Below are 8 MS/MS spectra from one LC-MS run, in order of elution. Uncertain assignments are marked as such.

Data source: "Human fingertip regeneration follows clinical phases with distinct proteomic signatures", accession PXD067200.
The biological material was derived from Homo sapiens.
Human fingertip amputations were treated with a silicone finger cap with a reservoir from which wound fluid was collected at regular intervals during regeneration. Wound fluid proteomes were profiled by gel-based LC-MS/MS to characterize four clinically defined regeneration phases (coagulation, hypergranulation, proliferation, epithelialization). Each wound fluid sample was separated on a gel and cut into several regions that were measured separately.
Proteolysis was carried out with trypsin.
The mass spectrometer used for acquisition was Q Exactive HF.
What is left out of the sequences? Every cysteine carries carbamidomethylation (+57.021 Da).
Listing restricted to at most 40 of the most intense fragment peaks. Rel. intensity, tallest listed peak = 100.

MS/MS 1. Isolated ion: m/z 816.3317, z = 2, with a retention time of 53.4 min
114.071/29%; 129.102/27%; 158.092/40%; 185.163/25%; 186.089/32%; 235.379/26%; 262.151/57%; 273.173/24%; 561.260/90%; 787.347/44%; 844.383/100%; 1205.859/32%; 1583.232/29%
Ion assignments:
a2+	158.092
b2+	186.089
y2+	262.151
y5+	561.260
y7+	787.347
y8+	844.383
Potential peptides:
  NAADDDWGPEPSDSR (90%)
Bond coverage: 5 of 14
From protein: Protein-glutamine gamma-glutamyltransferase K (TGM1, P22735)
Organism: Homo sapiens
Order taken from the database: N1-A2, A3-W7, P9-E10, P11-D13, S14-R15

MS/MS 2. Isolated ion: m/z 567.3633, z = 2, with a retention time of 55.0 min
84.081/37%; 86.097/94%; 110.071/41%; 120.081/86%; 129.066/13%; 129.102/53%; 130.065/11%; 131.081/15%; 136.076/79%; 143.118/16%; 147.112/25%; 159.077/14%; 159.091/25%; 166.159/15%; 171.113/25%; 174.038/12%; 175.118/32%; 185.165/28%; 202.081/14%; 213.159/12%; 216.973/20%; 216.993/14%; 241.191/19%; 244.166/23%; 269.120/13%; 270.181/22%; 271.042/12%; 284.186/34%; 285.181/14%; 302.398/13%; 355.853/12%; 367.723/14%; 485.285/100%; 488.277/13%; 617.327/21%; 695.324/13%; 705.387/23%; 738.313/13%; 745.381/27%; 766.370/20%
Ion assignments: no assignments
Potential peptides: unknown

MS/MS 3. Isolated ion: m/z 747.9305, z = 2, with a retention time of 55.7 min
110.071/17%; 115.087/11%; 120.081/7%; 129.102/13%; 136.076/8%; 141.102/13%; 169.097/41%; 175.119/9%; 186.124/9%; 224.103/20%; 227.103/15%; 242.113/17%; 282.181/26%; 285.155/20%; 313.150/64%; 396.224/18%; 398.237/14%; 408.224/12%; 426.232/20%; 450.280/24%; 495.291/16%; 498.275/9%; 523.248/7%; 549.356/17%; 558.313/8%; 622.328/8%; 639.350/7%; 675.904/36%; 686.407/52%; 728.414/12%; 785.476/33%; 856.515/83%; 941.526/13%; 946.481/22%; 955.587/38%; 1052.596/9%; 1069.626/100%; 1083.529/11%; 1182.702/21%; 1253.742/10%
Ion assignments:
immonium H	110.071
immonium F	120.081
y1-H2O+	129.102
internal PA-CO	141.102
internal PA	169.097
b3-H2O+	224.103
b3+	242.113
internal PAI	282.181
a4+	285.155
b4+	313.150
internal PAIN	396.224
a5+	398.237
b5-H2O+	408.224
b5+	426.232
y3+	450.280
internal PAINV	495.291
b6-NH3+	523.248
y4+	549.356
b7-NH3+	622.328
b7+	639.350
y12++	675.904
y5+	686.407
y6+	785.476
y7+	856.515
y8+	955.587
y9-NH3+	1052.596
y9+	1069.626
y10+	1182.702
y11+	1253.742
Potential peptides:
  GSPAINVAVHVFRK (99%)
Bond coverage: 10 of 13
From protein: Transthyretin (TTR, P02766)
Organism: Homo sapiens
Order taken from the database: G1-S2, F12-K14

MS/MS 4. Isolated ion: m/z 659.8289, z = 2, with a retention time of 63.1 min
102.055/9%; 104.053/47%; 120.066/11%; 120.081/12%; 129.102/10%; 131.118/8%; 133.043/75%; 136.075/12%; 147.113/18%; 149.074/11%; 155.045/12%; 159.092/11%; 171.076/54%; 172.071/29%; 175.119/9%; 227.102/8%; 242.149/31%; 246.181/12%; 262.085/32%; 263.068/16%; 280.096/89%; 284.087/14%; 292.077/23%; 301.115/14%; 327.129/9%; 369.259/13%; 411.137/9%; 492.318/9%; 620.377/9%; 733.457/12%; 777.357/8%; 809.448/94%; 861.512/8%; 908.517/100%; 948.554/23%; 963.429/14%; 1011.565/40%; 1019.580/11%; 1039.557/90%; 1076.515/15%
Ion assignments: no assignments
Potential peptides: unidentified

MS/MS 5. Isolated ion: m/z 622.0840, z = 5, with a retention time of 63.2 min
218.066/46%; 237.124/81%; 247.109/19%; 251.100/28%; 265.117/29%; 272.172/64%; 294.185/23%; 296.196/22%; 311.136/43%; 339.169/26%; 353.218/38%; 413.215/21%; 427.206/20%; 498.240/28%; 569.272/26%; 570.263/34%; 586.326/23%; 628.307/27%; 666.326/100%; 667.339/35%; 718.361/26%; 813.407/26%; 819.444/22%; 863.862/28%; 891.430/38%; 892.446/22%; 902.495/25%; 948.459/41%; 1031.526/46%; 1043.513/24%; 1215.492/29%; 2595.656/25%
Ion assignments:
internal PPFA	413.215
y3+	427.206
y4+	498.240
y5+	569.272
y6+	666.326
y7+	813.407
b10+	1215.492
Potential peptides:
  GEFYSENHHNPPPFAPPVM[Oxidation]EFPAAHDR (60%)

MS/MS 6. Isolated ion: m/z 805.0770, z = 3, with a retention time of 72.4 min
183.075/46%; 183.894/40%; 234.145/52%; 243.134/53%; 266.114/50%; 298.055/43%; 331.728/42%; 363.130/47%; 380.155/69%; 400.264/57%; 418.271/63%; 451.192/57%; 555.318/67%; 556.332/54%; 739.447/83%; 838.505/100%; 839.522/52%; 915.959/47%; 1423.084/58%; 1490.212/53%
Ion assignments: no assignments
Potential peptides: unassigned

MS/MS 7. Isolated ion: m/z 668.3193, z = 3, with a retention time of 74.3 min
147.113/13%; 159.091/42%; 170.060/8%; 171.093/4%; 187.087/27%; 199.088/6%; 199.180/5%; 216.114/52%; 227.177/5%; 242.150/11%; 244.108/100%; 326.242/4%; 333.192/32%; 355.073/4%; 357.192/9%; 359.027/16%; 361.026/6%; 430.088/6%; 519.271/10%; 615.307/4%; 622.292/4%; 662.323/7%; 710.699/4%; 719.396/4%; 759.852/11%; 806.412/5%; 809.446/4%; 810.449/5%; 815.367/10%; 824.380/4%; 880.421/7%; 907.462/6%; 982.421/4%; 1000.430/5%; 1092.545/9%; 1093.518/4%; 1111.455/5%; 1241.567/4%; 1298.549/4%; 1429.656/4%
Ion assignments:
y1+	147.113
immonium W	159.091
a2+	216.114
internal LQ	242.150
b2+	244.108
y2+	333.192
b3+	357.192
y3+	519.271
y10++	615.307
y13++	759.852
y6+	806.412
y14-NH3++	815.367
y15++	880.421
y7+	907.462
y9+	1092.545
Potential peptides:
  GWLQSSDHGQTSSLWWK (98%)
Bond coverage: 10 of 16
From protein: p53 apoptosis effector related to PMP-22 (PERP, Q96FX8)
Organism: Homo sapiens
Order taken from the database: G1-W2, S5-D7, G9-Q10, S12-L14

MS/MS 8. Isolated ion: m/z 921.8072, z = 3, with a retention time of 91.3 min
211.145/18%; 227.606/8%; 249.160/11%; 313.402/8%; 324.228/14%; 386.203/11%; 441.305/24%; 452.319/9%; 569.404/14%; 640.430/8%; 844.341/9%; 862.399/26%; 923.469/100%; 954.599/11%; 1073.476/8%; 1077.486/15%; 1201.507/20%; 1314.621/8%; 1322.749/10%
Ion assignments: no assignments
Potential peptides: not identified